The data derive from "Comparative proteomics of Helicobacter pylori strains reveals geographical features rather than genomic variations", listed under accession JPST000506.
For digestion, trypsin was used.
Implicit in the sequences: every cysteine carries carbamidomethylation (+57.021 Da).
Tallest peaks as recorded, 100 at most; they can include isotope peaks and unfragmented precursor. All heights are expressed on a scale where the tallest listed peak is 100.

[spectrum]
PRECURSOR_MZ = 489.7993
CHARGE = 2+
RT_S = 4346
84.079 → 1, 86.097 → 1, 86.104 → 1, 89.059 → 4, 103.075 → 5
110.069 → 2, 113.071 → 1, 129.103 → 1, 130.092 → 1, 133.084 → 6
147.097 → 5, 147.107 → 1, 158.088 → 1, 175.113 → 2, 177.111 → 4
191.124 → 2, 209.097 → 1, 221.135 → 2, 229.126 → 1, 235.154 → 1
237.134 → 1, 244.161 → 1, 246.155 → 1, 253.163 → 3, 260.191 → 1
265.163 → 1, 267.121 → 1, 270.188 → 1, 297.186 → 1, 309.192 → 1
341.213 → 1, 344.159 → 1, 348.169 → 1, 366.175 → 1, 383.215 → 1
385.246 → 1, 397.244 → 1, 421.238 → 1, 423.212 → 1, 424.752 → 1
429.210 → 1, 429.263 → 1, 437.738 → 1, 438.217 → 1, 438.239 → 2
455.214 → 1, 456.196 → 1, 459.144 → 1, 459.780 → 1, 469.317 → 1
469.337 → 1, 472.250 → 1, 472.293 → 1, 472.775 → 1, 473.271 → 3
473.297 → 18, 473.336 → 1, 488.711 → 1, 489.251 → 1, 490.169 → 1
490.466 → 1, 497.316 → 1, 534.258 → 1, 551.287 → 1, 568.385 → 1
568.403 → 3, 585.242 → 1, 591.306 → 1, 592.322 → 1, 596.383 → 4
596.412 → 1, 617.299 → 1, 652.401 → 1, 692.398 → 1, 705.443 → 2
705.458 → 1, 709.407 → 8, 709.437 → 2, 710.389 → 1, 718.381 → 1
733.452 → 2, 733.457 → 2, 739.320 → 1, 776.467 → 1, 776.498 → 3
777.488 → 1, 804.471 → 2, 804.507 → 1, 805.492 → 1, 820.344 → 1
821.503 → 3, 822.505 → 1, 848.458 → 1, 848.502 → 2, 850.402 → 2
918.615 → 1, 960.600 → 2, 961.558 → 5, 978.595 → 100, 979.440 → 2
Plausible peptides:
- LRGGIVHAR (fairly high, 90%)
Mods: none
Error: -4.3 ppm
Cleavages seen: 6 of 8
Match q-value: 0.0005
Neutral mass: 977.584 Da
Residues whose order the peaks leave open: L1-R2, G4-I5
Peak labels:
  246.16 y2
  383.22 y3
  652.40 y6
  709.41 y7
  270.19 b2
  497.32 b5
  596.38 b6
  733.45 b7
  804.47 b8
  229.13 y2-NH3
  424.75 y8-NH3^2+
  253.16 b2-NH3
  568.39 a6
  705.44 a7
  86.10 imm. L/I
  110.07 imm. H